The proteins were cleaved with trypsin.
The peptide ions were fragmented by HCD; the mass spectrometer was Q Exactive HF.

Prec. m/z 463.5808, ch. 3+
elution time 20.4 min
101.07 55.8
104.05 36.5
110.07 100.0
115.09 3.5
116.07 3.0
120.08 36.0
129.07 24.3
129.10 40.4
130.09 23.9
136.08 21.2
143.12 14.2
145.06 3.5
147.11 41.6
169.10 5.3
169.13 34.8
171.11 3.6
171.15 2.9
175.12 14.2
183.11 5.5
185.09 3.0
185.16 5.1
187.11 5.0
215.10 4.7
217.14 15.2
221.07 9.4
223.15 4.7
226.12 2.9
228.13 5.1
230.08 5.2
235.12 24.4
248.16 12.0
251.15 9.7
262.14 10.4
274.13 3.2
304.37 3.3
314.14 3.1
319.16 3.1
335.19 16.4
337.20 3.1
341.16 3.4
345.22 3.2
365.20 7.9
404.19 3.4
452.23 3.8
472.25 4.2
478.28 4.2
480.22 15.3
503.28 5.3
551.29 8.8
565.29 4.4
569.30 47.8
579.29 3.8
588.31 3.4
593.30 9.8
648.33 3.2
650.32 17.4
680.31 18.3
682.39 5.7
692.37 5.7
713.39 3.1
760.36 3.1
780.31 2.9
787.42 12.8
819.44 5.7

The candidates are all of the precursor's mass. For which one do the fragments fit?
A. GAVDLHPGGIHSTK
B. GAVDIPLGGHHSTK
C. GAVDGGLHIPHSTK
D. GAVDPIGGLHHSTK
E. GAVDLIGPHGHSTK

C, GAVDGGLHIPHSTK. The matched b and y ions number 7 for A, 6 for B, 9 for C, 6 for D and 6 for E.

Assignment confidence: 0.99
Fragment matches: 101.07 = a2; 110.07 = imm(H); 116.07 = y2-NH3++; 129.07 = b2; 129.10 = y1-H2O; 130.09 = y1-NH3; 143.12 = int(AV-CO); 147.11 = y1; 171.11 = int(AV); 187.11 = int(VD-CO); 215.10 = int(VD); 223.15 = int(LH-CO); 228.13 = b3; 230.08 = int(DGG); 235.12 = int(PH); 248.16 = y2; 251.15 = int(LH); 335.19 = y3; 365.20 = int(GGLH); 472.25 = y4; 551.29 = y5-H2O; 569.30 = y5; 682.39 = y6; 819.44 = y7